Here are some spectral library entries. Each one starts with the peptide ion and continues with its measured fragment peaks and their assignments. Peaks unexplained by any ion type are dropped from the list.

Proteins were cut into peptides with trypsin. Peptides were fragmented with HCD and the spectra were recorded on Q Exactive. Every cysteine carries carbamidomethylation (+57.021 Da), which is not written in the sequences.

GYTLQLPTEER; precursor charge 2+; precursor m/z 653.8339
101.07 8 Q immonium
136.07 26 Y immonium
175.12 14 y1
187.14 11 int TL-CO
193.10 22 a2
197.13 5 int TL-H2O
215.14 10 int TL
221.09 19 b2
242.15 11 int LQ
304.13 28 b3-H2O
304.16 9 y2
316.15 4 y5++
322.14 35 b3
343.20 9 int TLQ
417.21 13 b4-H2O
427.72 3 y7-H2O++
435.22 5 b4
534.25 4 y4
545.27 5 b5-H2O
546.26 4 b5-NH3
563.28 5 b5
631.30 100 y5
658.35 5 b6-H2O
676.36 3 b6
744.38 58 y6
854.43 4 y7-H2O
855.42 13 y7-NH3
872.44 59 y7
985.53 19 y8
1086.57 9 y9
Confidence: very strong

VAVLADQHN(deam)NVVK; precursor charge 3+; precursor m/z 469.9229
101.07 24 Q immonium
110.07 19 H immonium
129.10 52 y1-H2O
130.09 27 y1-NH3
143.12 100 a2
147.11 45 y1
157.13 11 int LA-CO
171.11 94 b2
185.13 13 int LA
185.16 41 int VL-CO
213.16 30 int VL
246.18 20 y2
270.18 14 b3
284.20 20 int AVL
411.71 17 y7-NH3++
459.29 19 y4
477.73 17 y8++
504.24 10 y9-H2O++
513.25 65 y9++
569.79 83 y10++
574.32 27 y5
619.33 47 y11++
654.84 26 y12++
711.38 23 y6
954.45 19 y8
1025.49 21 y9
1063.50 8 b10
Confidence: strong

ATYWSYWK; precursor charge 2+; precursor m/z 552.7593
84.08 5 K-NH3 immonium
129.10 10 y1-H2O
130.09 8 y1-NH3
136.08 100 Y immonium
145.10 45 a2
147.11 15 y1
155.08 3 b2-H2O
159.09 25 W immonium
173.09 33 b2
318.14 9 b3-H2O
322.15 14 int YW-CO
333.19 27 y2
350.15 13 int YW
419.17 9 int YWS-H2O
437.18 6 int YWS
466.72 10 y6++
496.25 11 y3
522.23 2 b4
583.28 46 y4
769.36 56 y5
932.42 43 y6
Confidence: very strong